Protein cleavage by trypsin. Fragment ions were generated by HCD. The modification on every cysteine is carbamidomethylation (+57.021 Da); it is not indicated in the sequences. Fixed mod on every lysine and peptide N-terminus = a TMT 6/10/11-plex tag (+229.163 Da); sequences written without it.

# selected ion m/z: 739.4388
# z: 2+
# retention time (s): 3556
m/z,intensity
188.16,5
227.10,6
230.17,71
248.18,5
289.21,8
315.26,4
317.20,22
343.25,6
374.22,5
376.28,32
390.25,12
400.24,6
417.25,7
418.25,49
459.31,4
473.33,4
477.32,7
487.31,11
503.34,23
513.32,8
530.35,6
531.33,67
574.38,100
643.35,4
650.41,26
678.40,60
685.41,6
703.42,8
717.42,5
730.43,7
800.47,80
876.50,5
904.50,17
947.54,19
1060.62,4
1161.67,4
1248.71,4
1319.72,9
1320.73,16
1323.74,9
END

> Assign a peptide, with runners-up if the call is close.
STLFPEPTK 99%

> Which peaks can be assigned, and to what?
376.28 -> y1+; 477.32 -> y2+; 574.38 -> y3+; 703.42 -> y4+; 800.47 -> y5+; 947.54 -> y6+; 1060.62 -> y7+; 1161.67 -> y8+; 317.20 -> b1+; 418.25 -> b2+; 531.33 -> b3+; 678.40 -> b4+; 904.50 -> b6+; 459.31 -> y2-H2O+; 685.41 -> y4-H2O+; 400.24 -> b2-H2O+; 513.32 -> b3-H2O+; 289.21 -> a1+; 390.25 -> a2+; 503.34 -> a3+; 650.41 -> a4+; 876.50 -> a6+; 730.43 -> precursor-H2O++; 227.10 -> internal PE; 230.17 -> whole tag